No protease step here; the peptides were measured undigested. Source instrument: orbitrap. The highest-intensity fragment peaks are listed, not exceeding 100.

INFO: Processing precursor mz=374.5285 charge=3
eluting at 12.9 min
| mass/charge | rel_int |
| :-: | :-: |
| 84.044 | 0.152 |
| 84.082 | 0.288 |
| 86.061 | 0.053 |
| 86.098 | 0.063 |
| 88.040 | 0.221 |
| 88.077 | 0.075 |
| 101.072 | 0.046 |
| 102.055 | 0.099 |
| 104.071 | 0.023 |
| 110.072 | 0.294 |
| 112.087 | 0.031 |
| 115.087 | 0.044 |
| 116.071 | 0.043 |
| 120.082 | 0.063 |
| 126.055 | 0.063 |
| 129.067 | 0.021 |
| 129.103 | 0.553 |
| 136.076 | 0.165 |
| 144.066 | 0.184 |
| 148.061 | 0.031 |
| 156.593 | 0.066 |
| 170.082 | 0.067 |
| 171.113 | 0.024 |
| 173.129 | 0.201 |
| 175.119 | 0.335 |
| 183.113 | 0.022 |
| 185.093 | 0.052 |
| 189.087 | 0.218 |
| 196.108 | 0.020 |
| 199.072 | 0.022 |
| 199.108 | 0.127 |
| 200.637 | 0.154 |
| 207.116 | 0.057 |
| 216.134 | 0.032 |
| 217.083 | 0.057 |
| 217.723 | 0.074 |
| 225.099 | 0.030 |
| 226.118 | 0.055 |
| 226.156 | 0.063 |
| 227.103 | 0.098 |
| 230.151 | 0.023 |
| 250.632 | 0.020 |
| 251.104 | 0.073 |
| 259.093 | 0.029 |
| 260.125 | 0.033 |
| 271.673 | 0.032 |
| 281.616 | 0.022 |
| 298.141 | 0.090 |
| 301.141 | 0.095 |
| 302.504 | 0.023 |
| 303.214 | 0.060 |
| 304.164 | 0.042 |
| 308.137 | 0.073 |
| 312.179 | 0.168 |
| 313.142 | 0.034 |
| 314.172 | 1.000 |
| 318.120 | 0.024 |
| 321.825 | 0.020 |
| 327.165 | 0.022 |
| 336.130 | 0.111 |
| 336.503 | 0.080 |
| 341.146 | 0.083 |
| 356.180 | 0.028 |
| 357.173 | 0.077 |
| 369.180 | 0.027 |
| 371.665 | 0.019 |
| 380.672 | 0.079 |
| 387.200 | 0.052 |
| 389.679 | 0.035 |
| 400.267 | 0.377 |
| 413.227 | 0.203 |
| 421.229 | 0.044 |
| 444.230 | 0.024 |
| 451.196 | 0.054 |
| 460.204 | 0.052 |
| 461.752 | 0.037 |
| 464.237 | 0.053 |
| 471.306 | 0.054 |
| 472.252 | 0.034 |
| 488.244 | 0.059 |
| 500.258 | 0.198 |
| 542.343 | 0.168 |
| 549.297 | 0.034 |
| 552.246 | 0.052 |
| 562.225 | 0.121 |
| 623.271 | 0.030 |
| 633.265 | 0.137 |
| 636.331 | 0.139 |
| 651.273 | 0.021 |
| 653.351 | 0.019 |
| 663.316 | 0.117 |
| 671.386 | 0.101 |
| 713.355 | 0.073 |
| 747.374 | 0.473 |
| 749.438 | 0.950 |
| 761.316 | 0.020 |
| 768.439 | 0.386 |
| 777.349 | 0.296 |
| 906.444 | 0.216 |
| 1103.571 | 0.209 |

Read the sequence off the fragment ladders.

The precursor ion (m/z 374.5285, charge 3+) has a neutral mass of 1120.564 Da.

y ladder (C-terminus first), start = water + proton (19.018):
y1 175.119: +156.101 = R
y2 303.214: +128.095 = K
y3 400.267: +97.053 = P
y4 471.306: +71.039 = A
y5 542.343: +71.037 = A
y6 671.386: +129.043 = E
y7 768.439: +97.053 = P
From: last y ion; to: whole peptide (MH+); difference: 353.13 = residues not identified by this step

b series read N-terminus first; origin at a proton (1.007):
b2 217.083: +216.076 = possibly C + L/I, or D + T, or E + S
b4 451.196: +234.113 = possibly A + Y, or F + S, or H + P
b6 651.273: +200.077 = possibly A + E, or C + P

b 217.083 plus y 768.439 differs from the neutral mass plus two protons by 137.06 = H

So far the sequence reads [216.076]HPEAAPKR, with masses in place of the unread parts.

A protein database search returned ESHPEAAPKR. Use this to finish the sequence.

Gap 216.076 -> ES (216.075)
Calculated mass 1120.563 Da; observed 1120.564 Da.

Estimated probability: 99%
Peak labels: 84.044 -> immonium E-18, 84.082 -> immonium K-17, 102.055 -> a1, 110.072 -> immonium H, 112.087 -> immonium R-17, 175.119 -> y1, 189.087 -> a2, 199.072 -> b2-18, 200.637 -> y3^2, 217.083 -> b2, 271.673 -> y5^2, 281.616 -> b5-18^2, 298.141 -> PEA internal, 302.504 -> y8^3, 303.214 -> y2, 336.130 -> b3-18, 369.180 -> PEAA internal, 400.267 -> y3, 451.196 -> b4, 471.306 -> y4, 542.343 -> y5, 562.225 -> b5-18, 633.265 -> b6-18, 651.273 -> b6, 671.386 -> y6, 768.439 -> y7
Likely interfering peptide: DTKDYSTHR, charge 3, m/z 374.85; its peaks: 312.179 -> y2, 413.227 -> y3, 460.204 -> b4, 500.258 -> y4, 623.271 -> b5, 906.444 -> y7